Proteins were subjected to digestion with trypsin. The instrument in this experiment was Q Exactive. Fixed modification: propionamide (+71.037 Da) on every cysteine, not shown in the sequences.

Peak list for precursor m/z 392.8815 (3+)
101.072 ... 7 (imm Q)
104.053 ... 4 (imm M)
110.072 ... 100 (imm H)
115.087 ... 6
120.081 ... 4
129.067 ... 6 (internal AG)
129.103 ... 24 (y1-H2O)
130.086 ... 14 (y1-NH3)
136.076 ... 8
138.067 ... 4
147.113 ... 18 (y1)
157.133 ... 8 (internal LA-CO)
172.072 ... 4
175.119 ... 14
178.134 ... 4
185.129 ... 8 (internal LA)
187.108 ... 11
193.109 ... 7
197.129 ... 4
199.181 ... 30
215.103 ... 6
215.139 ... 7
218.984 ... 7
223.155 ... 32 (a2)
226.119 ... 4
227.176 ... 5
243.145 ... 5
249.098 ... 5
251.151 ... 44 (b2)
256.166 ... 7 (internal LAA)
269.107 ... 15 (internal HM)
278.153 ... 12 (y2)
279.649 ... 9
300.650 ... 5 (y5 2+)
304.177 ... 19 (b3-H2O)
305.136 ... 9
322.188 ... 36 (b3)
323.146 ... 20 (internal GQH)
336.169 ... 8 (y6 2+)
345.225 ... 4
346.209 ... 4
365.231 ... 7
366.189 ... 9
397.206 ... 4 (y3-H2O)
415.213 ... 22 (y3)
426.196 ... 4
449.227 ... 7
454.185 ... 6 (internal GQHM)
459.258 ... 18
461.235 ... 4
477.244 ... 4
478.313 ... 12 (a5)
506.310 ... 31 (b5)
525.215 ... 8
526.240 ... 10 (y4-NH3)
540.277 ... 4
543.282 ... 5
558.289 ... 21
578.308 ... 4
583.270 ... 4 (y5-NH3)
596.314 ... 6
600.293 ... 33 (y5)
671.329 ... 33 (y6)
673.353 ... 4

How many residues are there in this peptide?
Length: 11 residues.

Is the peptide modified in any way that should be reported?
No, none.

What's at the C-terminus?
K, that is, lysine.

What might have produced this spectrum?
{"HLAALAGQHMK": "99%"}

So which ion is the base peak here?
The ion observed at m/z 110.072 is imm H. It represents the immonium ion of histidine.

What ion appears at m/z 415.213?
m/z 415.213 is assigned as y3, that is, the last 3 residues (HMK), charge 1+.

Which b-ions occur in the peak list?
b2, b3 and b5.